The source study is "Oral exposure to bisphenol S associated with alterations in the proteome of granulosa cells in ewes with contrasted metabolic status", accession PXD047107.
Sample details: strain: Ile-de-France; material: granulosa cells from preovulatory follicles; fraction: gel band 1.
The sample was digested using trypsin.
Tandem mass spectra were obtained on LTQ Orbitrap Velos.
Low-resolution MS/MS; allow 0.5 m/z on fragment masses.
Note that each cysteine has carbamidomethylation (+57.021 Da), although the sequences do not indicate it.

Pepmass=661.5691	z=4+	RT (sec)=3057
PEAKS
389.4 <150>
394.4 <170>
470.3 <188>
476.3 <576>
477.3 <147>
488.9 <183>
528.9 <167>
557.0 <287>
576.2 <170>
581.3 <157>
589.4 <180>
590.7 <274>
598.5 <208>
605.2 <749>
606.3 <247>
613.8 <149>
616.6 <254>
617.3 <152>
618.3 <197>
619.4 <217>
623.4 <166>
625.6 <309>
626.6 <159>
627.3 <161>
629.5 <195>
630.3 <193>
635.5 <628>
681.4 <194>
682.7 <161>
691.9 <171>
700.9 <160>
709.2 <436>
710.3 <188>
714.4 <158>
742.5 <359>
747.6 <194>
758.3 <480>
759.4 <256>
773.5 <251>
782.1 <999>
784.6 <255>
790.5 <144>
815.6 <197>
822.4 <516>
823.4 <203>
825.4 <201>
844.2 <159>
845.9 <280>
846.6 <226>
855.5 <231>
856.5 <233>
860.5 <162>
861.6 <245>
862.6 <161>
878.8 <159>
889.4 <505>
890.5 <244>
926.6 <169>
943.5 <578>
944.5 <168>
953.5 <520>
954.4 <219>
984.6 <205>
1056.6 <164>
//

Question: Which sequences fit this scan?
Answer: RM[+15.9949]M[+15.9949]EEIMKYETLISNHESTIR
How sure: very strong
Alternative assignments: none

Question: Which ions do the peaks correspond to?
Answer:
782.1: y13++
605.2: y5
943.5: y8
476.3: y4
953.5: b7
822.4: b6
709.2: b5
742.5: y6
606.3: y5 isotope
856.5: y7
954.4: b7 isotope
823.4: b6 isotope
710.3: b5 isotope
944.5: y8 isotope
528.9: y9++
1056.6: y9
389.4: y3

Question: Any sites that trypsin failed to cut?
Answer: 2, located after R1 and K8.

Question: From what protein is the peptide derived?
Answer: Fibrinogen gamma chain (JEQ12_007052, A0A835ZR75), residues 162 to 182 (other genes whose proteins hold it: 1).

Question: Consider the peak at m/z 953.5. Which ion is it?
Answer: The peak at m/z 953.5 comes from b7, that is, the first 7 residues (RMMEEIM), charge 1+.

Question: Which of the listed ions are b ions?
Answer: b5, b6 and b7.